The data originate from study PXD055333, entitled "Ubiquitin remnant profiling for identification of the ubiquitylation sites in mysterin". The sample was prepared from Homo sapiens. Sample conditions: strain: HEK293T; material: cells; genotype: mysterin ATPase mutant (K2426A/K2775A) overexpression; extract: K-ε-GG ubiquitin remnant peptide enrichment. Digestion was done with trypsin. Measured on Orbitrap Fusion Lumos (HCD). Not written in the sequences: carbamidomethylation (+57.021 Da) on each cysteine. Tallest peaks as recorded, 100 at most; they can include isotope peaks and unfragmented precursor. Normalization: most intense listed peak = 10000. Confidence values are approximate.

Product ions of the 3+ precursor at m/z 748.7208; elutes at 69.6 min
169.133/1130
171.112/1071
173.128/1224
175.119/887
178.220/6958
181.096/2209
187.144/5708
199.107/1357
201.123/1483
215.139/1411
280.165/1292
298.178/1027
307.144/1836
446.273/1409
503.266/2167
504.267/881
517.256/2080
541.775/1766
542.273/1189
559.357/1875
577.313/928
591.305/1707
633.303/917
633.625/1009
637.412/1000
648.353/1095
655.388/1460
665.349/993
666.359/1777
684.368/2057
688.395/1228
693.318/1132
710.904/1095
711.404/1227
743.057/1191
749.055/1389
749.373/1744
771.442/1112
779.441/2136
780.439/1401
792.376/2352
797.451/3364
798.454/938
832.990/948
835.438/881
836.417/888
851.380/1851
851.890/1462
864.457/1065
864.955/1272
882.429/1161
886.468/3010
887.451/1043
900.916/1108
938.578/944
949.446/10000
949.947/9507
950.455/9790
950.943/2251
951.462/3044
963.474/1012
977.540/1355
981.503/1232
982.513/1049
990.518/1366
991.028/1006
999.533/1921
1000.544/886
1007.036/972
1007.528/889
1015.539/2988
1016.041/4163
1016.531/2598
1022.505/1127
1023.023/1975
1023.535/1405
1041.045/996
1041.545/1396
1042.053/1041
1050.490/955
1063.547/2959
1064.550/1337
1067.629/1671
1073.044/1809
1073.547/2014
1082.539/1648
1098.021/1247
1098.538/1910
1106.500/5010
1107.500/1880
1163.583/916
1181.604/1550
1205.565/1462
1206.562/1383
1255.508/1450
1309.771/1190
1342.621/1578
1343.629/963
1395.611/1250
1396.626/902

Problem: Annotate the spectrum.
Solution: 175.119 = y1 +R; 446.273 = y4 +SAL; 559.357 = y5 +L; 688.395 = y6 +E; 835.438 = y7 +M(+15.99); 1063.547 = y9 +ID; 864.457 = y14²⁺; 1022.505 = y16²⁺ +CR; 1073.044 = y17²⁺ +T; 201.123 = b2 +VT; 517.256 = b4 +CR; 1082.539 = b8; 541.775 = b8²⁺; 1181.604 = b9 +V; 591.305 = b9²⁺; 771.442 = y7-CH4SO; 886.468 = y8-CH4SO; 990.518 = y16-CH4SO²⁺; 1041.045 = y17-CH4SO²⁺; 1163.583 = b9-H2O; 173.128 = a2; 743.057 = p-NH3³⁺; 542.273 = b8²⁺ M+1; 864.955 = y14²⁺ M+1; 991.028 = y16-CH4SO²⁺ M+1; 1041.545 = y17-CH4SO²⁺ M+1; 1042.053 = y17-CH4SO²⁺ M+2; 1064.550 = y9 M+1; 1073.547 = y17²⁺ M+1

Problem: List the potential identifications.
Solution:
1. VTCRPPK(+114.04)EVIDM(+15.99)ELSALR (prob. 99%)

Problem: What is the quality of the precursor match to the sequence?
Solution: With a calculated m/z of 748.7207, the error comes to +0.2 ppm.

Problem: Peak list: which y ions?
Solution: y1, y4, y5, y6, y7, y9, y14, y16 and y17.

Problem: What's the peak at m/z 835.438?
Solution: m/z 835.438 is assigned as y7, that is, the last 7 residues (MELSALR), charge 1+.

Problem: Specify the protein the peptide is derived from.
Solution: E3 ubiquitin-protein ligase RNF213 (RNF213, Q63HN8), residues 2130 to 2147.